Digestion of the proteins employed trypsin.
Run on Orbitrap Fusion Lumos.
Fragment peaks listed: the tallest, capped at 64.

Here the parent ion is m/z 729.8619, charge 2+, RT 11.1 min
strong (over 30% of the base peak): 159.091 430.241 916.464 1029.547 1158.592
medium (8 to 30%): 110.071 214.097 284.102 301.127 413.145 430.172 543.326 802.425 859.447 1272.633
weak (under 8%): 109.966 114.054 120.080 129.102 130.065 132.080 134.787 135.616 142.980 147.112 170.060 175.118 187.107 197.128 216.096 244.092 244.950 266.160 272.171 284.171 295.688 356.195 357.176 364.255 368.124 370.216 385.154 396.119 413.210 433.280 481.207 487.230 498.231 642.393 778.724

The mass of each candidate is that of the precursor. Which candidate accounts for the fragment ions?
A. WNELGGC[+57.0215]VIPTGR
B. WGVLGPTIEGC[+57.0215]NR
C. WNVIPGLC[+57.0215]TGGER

WNELGGC[+57.0215]VIPTGR, labeled A. Matching the b and y ions to the spectrum gives 12 for A, 2 for B and 4 for C.

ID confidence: 99%
Peak annotations:
- 916.464: y9
- 430.241: y4
- 1029.547: y10
- 159.091: imm(W)
- 1158.592: y11
- 284.102: b2-NH3
- 430.172: b3
- 859.447: y8
- 413.145: b3-NH3
- 301.127: b2
- 543.326: y5
- 1272.633: y12
- 802.425: y7
- 642.393: y6
- 175.118: y1
- 413.210: y4-NH3
- 357.176: internal NEL
- 216.096: internal NE-CO
- 244.092: internal NE